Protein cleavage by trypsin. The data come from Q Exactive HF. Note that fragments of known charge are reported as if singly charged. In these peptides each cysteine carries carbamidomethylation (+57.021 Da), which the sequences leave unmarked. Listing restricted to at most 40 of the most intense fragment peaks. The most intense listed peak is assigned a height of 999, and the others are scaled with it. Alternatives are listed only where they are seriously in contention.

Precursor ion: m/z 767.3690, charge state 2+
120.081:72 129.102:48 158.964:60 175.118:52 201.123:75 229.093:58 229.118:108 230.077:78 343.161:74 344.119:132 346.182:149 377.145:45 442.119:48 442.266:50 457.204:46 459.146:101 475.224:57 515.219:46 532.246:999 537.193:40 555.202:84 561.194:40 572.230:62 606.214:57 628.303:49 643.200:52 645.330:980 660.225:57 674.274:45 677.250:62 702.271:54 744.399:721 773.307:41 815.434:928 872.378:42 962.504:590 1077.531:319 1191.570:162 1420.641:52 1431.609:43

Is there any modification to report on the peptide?
No reportable modification.

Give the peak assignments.
- y1 +R, 175.12
- y3 +NG, 346.18
- y4 +E, 475.22
- y5 +G, 532.25
- y6 +I, 645.33
- y7 +V, 744.40
- y8 +A, 815.43
- y9 +F, 962.50
- y10 +D, 1077.53
- y11 +N, 1191.57
- y13 +DN, 1420.64
- b2 +ID, 229.12
- b3 +N, 343.16
- b4 +N, 457.20
- b5 +D, 572.23
- y5-NH3, 515.22
- y6-NH3, 628.30
- b5-NH3, 555.20
- b6-NH3, 702.27
- b7-NH3, 773.31
- b8-NH3, 872.38
- a2, 201.12
- int(NN), 229.09
- int(DN), 230.08
- int(DNN), 344.12
- int(NDF), 377.15
- int(DNND), 459.15
- imm F, 120.08

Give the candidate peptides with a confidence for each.
IDNNDFAVIGENGR (very strong, 99%)